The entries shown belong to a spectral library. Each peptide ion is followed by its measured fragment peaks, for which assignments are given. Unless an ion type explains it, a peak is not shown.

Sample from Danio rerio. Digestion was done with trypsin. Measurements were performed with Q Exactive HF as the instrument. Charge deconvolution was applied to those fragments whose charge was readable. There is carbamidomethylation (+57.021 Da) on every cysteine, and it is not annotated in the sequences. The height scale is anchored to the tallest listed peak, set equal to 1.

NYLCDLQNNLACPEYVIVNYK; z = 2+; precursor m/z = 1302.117
```text
1824.879 / 0.09 "y15"
1807.859 / 0.10 "y15-NH3"
1696.834 / 0.18 "y14"
1582.778 / 0.22 "y13"
1468.755 / 0.11 "y12"
1355.673 / 0.37 "y11"
1284.629 / 0.86 "y10"
1248.570 / 0.09 "b10"
1231.552 / 0.09 "b10-NH3"
1124.600 / 1.00 "y9"
1118.463 / 0.05 "b9-NH3"
1107.585 / 0.06 "y9-NH3"
1004.422 / 0.07 "b8-NH3"
907.398 / 0.08 "b7"
898.495 / 0.09 "y7"
779.338 / 0.08 "b6"
735.440 / 0.09 "y6"
666.255 / 0.12 "b5"
636.374 / 0.48 "y5"
602.314 / 0.05 "PEYVI internal"
523.288 / 0.44 "y4"
517.209 / 0.08 "CDLQ internal"
489.234 / 0.09 "PEYV internal"
424.220 / 0.44 "y3"
407.192 / 0.08 "y3-NH3"
391.198 / 0.22 "b3"
389.150 / 0.22 "LCD internal"
310.177 / 0.16 "y2"
278.114 / 0.15 "b2"
276.065 / 0.10 "CD internal"
```
Confidence: 0.99

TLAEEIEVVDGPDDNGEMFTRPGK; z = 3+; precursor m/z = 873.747
```text
2405.095 / 0.26 "y22"
2205.012 / 0.13 "y20"
2075.978 / 0.18 "y19"
1962.888 / 0.27 "y18"
1833.845 / 0.23 "y17"
1734.781 / 0.34 "y16"
1635.708 / 0.38 "y15"
1520.682 / 1.00 "y14"
1463.663 / 0.16 "y13"
1251.585 / 0.15 "y11"
1136.555 / 0.18 "y10"
1022.508 / 0.12 "y9"
836.448 / 0.08 "y7"
705.407 / 0.10 "y6"
558.334 / 0.08 "y5"
544.262 / 0.12 "b5"
526.253 / 0.08 "b5-H2O"
443.213 / 0.08 "LAEE internal"
415.220 / 0.09 "b4"
372.174 / 0.12 "EEI internal"
330.130 / 0.17 "AEE internal"
328.186 / 0.10 "EVV internal"
301.189 / 0.12 "y3"
286.176 / 0.12 "b3"
215.140 / 0.32 "b2"
201.088 / 0.10 "AE internal"
187.145 / 0.65 "a2"
```
Confidence: 0.99